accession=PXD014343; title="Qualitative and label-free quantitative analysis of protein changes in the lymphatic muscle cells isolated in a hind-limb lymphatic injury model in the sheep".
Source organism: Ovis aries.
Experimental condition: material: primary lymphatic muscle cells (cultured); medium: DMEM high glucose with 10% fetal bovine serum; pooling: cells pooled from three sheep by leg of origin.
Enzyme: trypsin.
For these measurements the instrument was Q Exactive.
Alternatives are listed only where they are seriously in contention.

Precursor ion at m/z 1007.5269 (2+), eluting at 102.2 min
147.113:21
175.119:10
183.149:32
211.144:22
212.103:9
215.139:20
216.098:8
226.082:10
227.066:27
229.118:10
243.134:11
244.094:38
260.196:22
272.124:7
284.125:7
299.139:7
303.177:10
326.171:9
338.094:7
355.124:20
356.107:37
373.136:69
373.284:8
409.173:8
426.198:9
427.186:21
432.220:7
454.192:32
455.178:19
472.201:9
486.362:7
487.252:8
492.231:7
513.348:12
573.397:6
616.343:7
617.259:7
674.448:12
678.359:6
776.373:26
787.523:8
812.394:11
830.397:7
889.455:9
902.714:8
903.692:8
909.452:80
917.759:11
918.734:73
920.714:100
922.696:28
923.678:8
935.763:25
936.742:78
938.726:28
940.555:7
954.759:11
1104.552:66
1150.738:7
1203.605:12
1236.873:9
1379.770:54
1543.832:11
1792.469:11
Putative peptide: QDEVYYDNSILTSLLLK
Estimated probability: 99%
Theoretical neutral mass: 2013.0306 Da
Precursor error: +4.3 ppm
Share of listed intensity explained: 32%
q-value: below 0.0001
From protein: 11-beta-hydroxysteroid dehydrogenase 1 (HSD11B1, P51975)
Species: Ovis aries
Fragment matches:
147.113 → y1
260.196 → y2
373.284 → y3
486.362 → y4
573.397 → y5
674.448 → y6
787.523 → y7
1379.770 → y12
244.094 → b2
373.136 → b3
472.201 → b4
226.082 → b2-H2O
227.066 → b2-NH3
355.124 → b3-H2O
356.107 → b3-NH3
454.192 → b4-H2O
455.178 → b4-NH3
617.259 → b5-H2O
216.098 → a2